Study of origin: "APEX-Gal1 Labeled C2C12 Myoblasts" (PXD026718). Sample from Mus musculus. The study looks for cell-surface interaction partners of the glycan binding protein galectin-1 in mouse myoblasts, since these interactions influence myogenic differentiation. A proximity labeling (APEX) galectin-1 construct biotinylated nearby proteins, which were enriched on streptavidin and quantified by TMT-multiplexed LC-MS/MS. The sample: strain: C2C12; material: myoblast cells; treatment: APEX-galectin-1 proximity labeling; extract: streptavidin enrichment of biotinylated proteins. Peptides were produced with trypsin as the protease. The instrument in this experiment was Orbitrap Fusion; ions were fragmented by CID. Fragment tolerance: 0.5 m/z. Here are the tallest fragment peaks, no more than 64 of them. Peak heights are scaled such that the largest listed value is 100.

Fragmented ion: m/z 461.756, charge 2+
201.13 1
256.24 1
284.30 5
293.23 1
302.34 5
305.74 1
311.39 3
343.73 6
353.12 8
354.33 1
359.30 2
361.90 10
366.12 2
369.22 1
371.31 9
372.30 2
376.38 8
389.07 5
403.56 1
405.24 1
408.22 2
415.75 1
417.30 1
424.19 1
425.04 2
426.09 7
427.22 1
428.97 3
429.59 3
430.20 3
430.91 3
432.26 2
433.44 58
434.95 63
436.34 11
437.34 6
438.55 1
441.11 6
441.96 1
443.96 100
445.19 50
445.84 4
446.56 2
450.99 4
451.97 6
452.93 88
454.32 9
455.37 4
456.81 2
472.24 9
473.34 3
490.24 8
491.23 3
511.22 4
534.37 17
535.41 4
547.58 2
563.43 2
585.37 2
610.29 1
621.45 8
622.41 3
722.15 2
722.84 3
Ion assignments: 284.30 is b3-H2O, 311.39 is y4++, 359.30 is y1-NH3, 361.90 is y5++, 371.31 is b4-H2O, 372.30 is b4-H2O isotope, 376.38 is y1, 433.44 is y2, 452.93 is prec-H2O++, 472.24 is b5-H2O, 473.34 is b5-H2O isotope, 490.24 is b5, 491.23 is b5 isotope, 534.37 is y3, 535.41 is y3 isotope, 621.45 is y4, 622.41 is y4 isotope
Top hit: EATSTGK[+229.1629] [probable, 95%]
Modifications: a TMT 6/10/11-plex tag on K7; Theoretical neutral mass: 921.4970 Da; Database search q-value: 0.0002; Precursor neutral mass: 921.497 Da